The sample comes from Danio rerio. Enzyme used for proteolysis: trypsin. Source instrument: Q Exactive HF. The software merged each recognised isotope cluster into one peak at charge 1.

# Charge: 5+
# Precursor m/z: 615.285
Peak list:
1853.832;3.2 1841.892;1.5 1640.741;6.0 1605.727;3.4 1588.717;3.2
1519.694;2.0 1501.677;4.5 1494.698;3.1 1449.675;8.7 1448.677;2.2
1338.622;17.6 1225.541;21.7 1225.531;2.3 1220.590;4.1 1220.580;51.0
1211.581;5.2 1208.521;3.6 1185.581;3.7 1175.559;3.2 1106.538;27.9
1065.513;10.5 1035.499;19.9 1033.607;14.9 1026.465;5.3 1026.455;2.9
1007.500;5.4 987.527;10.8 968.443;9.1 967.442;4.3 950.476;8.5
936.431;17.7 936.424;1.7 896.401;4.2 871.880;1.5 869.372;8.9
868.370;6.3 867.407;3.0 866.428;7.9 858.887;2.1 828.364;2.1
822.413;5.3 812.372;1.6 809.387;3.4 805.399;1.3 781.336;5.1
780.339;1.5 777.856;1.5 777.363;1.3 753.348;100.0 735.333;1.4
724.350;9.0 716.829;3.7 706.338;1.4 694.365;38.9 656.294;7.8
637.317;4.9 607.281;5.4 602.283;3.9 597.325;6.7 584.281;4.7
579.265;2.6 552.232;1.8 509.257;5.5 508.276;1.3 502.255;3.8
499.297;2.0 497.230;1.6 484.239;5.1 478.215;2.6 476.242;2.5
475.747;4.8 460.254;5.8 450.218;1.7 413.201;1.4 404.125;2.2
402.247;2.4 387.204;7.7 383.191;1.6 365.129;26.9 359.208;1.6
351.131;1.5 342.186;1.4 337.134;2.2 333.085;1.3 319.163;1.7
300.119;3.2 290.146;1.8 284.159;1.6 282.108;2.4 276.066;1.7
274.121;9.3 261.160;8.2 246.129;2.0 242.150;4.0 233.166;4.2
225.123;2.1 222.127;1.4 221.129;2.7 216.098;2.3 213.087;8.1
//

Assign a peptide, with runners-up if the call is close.
1. RQSHQSPDVANPDSSQLC(cam)DGAQPHGIDR, 99%

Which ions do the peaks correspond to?
1220.580 -> b11 | 694.365 -> y6 | 1106.538 -> b10 | 1225.541 -> y11 | 1035.499 -> b9 | 936.431 -> b8 | 1338.622 -> y12 | 1065.513 -> y10 | 274.121 -> int LC(cam) | 724.350 -> b6 | 950.476 -> y9 | 213.087 -> int PD | 656.294 -> y18+++ | 1640.741 -> y15 | 460.254 -> y4 | 509.257 -> b4 | 1007.500 -> a9 | 637.317 -> b5 | 475.747 -> y9++ | 1501.677 -> b14-H2O | 242.150 -> int QL | 602.283 -> b11-NH3++ | 716.829 -> b13++ | 1208.521 -> y11-NH3 | 300.119 -> int SPD | 1588.717 -> b15-H2O | 282.108 -> int SPD-H2O | 216.098 -> int QS | 404.125 -> int C(cam)DGA | 1448.677 -> y13-H2O | 858.887 -> b16-H2O++ | 1519.694 -> b14 | 246.129 -> b4-H2O++ | 290.146 -> y2 | 319.163 -> b5++ | 276.066 -> int C(cam)D | 383.191 -> int PDVA | 812.372 -> y15-NH3++ | 706.338 -> b6-H2O | 333.085 -> int C(cam)DG | 805.399 -> y7-NH3 | 777.363 -> y14++

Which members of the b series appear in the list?
b4, b5, b6, b8, b9, b10, b11, b13 and b14.

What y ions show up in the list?
y2, y4, y6, y9, y10, y11, y12, y14, y15 and y18.

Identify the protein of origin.
Vitamin D-binding protein (gc, A0A0R4ITN2), residues 316 to 343.

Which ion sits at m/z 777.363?
For m/z 777.363, the assignment is y14++: the last 14 residues (SQLCDGAQPHGIDR), charge 2+.